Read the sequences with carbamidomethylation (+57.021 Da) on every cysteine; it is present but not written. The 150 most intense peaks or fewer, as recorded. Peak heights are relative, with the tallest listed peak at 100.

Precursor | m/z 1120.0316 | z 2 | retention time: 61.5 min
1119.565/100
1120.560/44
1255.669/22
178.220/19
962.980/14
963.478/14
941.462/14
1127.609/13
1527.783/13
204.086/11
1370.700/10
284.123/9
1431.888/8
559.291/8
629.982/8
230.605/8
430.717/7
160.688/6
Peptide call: AGDAPGEAEADGAGLQLR[Deamidated]EASPR
Estimated probability: 60%
Fragment ions:
y12 1255.67
y19 2+ 962.98
y19 2+ M+1 963.48
y10 1127.61
y13 1370.70
internal DAP 284.12
y5 559.29

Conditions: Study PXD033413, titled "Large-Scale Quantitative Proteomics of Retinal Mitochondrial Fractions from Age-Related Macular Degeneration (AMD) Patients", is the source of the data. Species of origin: Homo sapiens. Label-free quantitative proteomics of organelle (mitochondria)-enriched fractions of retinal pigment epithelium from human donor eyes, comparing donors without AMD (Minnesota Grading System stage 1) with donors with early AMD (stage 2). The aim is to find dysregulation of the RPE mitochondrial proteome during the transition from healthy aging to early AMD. Conditions of this sample: material: retinal pigment epithelium, organelle-enriched fraction; clinical group: early AMD (Minnesota Grading System stage 2). Digest: trypsin. Instrument: Orbitrap Fusion Lumos.